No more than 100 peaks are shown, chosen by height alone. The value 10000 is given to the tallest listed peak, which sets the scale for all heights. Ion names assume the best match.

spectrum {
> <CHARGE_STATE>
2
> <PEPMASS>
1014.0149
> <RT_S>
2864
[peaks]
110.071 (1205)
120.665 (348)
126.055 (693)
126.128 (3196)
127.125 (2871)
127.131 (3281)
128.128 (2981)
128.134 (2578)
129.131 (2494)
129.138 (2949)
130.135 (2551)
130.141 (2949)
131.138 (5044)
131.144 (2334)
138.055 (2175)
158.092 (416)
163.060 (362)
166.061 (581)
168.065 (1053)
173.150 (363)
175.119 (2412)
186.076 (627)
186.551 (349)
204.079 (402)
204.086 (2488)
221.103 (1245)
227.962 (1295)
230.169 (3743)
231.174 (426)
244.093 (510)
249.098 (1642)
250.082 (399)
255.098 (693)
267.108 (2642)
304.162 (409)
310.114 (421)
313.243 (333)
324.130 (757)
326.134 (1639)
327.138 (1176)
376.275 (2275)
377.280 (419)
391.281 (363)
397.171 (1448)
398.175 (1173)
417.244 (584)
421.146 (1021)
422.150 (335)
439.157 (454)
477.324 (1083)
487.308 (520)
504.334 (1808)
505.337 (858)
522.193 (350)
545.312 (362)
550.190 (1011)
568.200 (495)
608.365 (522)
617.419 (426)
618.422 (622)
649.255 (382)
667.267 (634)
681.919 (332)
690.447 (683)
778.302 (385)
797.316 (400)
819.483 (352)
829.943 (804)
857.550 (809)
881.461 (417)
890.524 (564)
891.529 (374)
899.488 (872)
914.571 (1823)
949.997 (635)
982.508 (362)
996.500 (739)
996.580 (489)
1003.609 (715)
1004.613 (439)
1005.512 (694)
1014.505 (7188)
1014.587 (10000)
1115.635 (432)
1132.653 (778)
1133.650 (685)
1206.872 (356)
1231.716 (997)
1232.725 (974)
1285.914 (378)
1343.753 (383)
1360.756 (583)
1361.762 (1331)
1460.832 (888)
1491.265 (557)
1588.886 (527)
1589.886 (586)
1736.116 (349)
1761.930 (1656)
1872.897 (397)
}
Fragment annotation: 175.119 y1 +R; 690.447 y4 +TGK(tmt); 819.483 y5 +E; 890.524 y6 +A; 1003.609 y7 +L; 1132.653 y8 +E; 1231.716 y9 +V; 1360.756 y10 +E; 1588.886 y12 +EV; 267.108 b2 +EH; 324.130 b3 +G; 439.157 b4 +D; 568.200 b5 +E; 667.267 b6 +V; 158.092 y1-NH3; 249.098 b2-H2O; 421.146 b4-H2O; 550.190 b5-H2O; 649.255 b6-H2O; 778.302 b7-H2O; 310.114 internal HGD; 110.071 Imm-H; 230.169 intact tag; 126.128 reporter ion; 127.125 reporter ion; 127.131 reporter ion; 128.128 reporter ion; 128.134 reporter ion; 129.131 reporter ion; 129.138 reporter ion; 130.135 reporter ion; 130.141 reporter ion; 131.138 reporter ion; 131.144 reporter ion; 231.174 intact tag M+1; 422.150 b4-H2O M+1; 891.529 y6 M+1; 1004.613 y7 M+1; 1133.650 y8 M+1; 1232.725 y9 M+1; 1589.886 y12 M+1
Assignment: EHGDEVEVELAETGK(tmt)R
Match probability: 0.99
Mods: a TMT 6/10/11-plex tag on K15
Formula: C82[13C]4H140N23[15N]O32
Precursor error: -0.9 ppm
Matched intensity: 49%
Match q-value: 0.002

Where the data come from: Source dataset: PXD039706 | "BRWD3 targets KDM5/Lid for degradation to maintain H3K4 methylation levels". In terms of species, the sample is from Drosophila melanogaster. The sample: material: embryos; time: 18-24 h after egg laying; extract: anti-HA immunoprecipitation; mixed conditions: BRWD3-HA IP and Oregon-R control IP, 3 replicates each. Protein digestion was performed with trypsin. Fragmentation: HCD; instrument: Orbitrap Fusion.